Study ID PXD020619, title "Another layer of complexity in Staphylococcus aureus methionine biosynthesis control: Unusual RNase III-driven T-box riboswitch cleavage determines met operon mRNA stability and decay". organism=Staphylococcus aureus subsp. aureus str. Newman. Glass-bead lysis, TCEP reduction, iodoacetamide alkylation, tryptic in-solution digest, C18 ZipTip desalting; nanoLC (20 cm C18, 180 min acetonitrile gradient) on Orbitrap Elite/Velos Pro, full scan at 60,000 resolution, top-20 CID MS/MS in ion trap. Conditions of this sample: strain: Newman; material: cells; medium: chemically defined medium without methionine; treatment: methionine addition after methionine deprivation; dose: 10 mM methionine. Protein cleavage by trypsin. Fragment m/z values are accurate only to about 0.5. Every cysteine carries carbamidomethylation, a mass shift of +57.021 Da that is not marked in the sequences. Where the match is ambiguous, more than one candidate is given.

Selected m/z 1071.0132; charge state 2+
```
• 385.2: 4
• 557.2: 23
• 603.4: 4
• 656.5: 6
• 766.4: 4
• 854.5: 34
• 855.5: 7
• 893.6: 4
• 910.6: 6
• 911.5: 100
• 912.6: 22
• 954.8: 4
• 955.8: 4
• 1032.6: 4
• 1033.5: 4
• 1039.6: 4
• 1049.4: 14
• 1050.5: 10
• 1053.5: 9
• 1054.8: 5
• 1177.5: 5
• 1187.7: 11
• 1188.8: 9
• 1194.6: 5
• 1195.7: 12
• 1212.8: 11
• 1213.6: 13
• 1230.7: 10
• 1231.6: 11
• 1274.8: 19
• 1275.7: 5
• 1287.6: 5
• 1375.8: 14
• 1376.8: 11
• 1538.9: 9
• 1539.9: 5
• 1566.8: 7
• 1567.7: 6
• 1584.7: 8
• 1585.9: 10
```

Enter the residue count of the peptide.
19 residues long.

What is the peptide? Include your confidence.
MTQNQYTSLYGPTVGDSIR[+10.0083] [firm, 99%]

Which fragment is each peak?
385.2 is y3, 557.2 is y5, 603.4 is b5, 656.5 is y6, 766.4 is b6, 854.5 is y8, 855.5 is y8 isotope, 893.6 is y9-H2O, 911.5 is y9, 912.6 is y9 isotope, 1039.6 is a9, 1049.4 is b9-H2O, 1187.7 is y11, 1188.8 is y11 isotope, 1212.8 is b10-H2O, 1213.6 is b10-NH3, 1230.7 is b10, 1274.8 is y12, 1275.7 is y12 isotope, 1287.6 is b11, 1375.8 is y13, 1376.8 is y13 isotope, 1538.9 is y14, 1539.9 is y14 isotope, 1566.8 is b14-H2O, 1584.7 is b14

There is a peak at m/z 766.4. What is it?
m/z 766.4 = b6; the first 6 residues (MTQNQY), charge 1+.

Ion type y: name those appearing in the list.
y3, y5, y6, y8, y9, y11, y12, y13 and y14.

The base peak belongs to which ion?
Assignment for m/z 911.5: y9, i.e. the last 9 residues (GPTVGDSIR), charge 1+.